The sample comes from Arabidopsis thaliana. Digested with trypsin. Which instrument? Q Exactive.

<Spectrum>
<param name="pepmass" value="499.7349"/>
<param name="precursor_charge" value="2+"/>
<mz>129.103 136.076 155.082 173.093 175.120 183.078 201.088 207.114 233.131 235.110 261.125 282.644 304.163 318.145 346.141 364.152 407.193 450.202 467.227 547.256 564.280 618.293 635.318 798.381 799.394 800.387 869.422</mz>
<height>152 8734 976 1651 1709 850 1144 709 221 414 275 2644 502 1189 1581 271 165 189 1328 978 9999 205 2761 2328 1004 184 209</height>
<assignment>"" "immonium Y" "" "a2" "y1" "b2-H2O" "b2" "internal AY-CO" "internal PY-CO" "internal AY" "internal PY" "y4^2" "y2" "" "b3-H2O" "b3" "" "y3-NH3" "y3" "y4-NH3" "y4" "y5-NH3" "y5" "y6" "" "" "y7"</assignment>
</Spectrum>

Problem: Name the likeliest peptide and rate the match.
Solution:
* EAYAPYER [high]